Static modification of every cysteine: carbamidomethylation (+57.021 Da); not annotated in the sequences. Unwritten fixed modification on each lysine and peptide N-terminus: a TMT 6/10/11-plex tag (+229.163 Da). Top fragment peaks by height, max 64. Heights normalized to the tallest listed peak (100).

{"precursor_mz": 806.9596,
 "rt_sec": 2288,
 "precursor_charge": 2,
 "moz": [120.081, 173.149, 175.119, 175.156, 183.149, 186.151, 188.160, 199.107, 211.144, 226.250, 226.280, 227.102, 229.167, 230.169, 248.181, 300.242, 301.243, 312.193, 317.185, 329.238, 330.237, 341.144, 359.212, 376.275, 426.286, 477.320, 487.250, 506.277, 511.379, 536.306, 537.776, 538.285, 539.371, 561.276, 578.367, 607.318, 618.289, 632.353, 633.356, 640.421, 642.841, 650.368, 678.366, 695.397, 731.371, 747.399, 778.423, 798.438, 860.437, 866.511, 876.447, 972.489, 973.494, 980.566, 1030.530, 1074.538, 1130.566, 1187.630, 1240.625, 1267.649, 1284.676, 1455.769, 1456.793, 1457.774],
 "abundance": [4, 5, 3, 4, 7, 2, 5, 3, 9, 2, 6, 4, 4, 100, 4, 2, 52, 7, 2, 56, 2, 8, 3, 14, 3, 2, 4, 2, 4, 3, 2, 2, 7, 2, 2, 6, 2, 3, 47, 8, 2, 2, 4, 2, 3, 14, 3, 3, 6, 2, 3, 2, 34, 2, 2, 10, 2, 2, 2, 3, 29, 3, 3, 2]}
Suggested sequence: VPITPENPCK
Chance of being right: 99%
Formula: C66[13C]8H123N15[15N]2O20S; Theoretical neutral mass: 1611.9060 Da; Precursor mass error: -0.8 ppm; Share of listed intensity explained: 81%; Observed mass: 1611.905 Da; Residues the ladder does not order: none
Peak labels:
- 183.149: internal-PI-CO
- 199.107: internal-TP
- 211.144: internal-PI
- 227.102: internal-PE
- 230.169: whole tag
- 301.243: a(1)
- 312.193: internal-PIT
- 329.238: b(1)
- 341.144: internal-PEN
- 376.275: y(1)
- 426.286: b(2)
- 487.250: y(6)++
- 511.379: a(3)
- 536.306: y(2)
- 537.776: y(7)++
- 538.285: internal-PITPE
- 539.371: b(3)
- 633.356: y(3)
- 640.421: b(4)
- 642.841: y(9)++
- 747.399: y(4)
- 798.438: precursor-NH3++
- 866.511: b(6)
- 876.447: y(5)
- 973.494: y(6)
- 980.566: b(7)
- 1074.538: y(7)
- 1187.630: y(8)
- 1267.649: y(9)-NH3
- 1284.676: y(9)

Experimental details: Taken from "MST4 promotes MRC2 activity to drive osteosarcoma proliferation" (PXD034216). The sample is from Homo sapiens. Sample conditions: strain: SaOS-2; material: osteosarcoma cells; tmt mix: MST4 overexpression and empty vector control, three replicates each. Proteolysis was carried out with trypsin. Instrument: Orbitrap Fusion, HCD.